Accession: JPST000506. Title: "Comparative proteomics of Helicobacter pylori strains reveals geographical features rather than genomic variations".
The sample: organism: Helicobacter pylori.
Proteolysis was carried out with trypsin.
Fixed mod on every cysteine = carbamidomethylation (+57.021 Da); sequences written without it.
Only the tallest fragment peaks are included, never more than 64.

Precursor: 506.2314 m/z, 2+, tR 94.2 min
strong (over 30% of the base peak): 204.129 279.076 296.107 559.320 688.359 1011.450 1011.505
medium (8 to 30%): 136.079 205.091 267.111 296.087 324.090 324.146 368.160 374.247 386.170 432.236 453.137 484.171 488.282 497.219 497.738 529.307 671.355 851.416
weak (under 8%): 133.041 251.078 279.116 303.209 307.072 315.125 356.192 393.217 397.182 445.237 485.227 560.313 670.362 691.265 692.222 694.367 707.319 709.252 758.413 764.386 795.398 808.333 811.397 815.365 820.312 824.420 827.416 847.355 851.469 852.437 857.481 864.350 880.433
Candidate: CYEANAVGK (90%)
Chemical formula: C42H66N12O15S | Monoisotopic mass: 1010.4491 Da | Share of listed intensity explained: 56% | Bonds covered: 6 of 8 | Protein match: DNA repair protein RadA (radA, P56148) | Taxon: Helicobacter pylori | Observed mass: 1010.448 Da | Order taken from the database: N5-A6, G8-K9
Peak assignments: 133.041 a1, 136.079 Imm-Y, 204.129 y2, 296.107 a2, 356.192 internal ANAV, 453.137 b3, 488.282 y5, 497.219 p-H2O²⁺, 559.320 y6, 670.362 y7-H2O, 688.359 y7, 692.222 b6-NH3, 709.252 b6, 808.333 b7, 847.355 b8-H2O, 851.416 y8, 1011.450 p